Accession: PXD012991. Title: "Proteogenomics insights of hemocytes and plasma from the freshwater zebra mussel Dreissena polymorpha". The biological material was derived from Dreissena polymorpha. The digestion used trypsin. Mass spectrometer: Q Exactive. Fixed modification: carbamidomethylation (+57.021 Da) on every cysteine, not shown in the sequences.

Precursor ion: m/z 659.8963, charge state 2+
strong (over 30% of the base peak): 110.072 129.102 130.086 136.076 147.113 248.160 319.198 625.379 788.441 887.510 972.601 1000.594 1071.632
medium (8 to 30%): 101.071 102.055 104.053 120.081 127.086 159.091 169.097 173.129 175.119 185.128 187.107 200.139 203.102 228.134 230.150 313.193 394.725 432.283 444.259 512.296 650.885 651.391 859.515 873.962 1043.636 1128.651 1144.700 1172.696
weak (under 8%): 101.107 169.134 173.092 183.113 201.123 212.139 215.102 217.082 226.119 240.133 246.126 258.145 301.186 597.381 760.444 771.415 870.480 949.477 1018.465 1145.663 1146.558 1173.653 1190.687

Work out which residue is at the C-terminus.
K (lysine).

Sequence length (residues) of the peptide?
A total of 11 residues.

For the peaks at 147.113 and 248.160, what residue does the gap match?
The separation is 101.047, consistent with threonine (T) at residue mass 101.048.

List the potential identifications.
RINQIYVIATK
Confidence: 0.99

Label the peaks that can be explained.
147.113,y1
248.160,y2
319.198,y3
432.283,y4
512.296,b4
625.379,b5
313.193,b5(2+)
788.441,b6
394.725,b6(2+)
887.510,b7
444.259,b7(2+)
1000.594,b8
1071.632,b9
129.102,y1-H2O
130.086,y1-NH3
230.150,y2-H2O
301.186,y3-H2O
1145.663,y10-NH3
771.415,b6-NH3
870.480,b7-NH3
597.381,a5
760.444,a6
859.515,a7
972.601,a8
1043.636,a9
650.885,prec-H2O(2+)
173.092,internal AT
185.128,internal IA
200.139,internal IN-CO
228.134,internal IN
101.071,imm Q
101.107,imm K
136.076,imm Y
651.391,prec-H2O(2+) iso1

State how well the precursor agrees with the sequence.
From the calculated m/z, 659.8957, an error of +0.9 ppm follows.

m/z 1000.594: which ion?
The annotation at m/z 1000.594 is b8, which stands for the first 8 residues (RINQIYVI), charge 1+.

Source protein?
Large ribosomal subunit protein eL6 (DPMN_010615, A0A9D4RZ92), residues 111 to 121.

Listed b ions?
b4, b5, b6, b7, b8 and b9.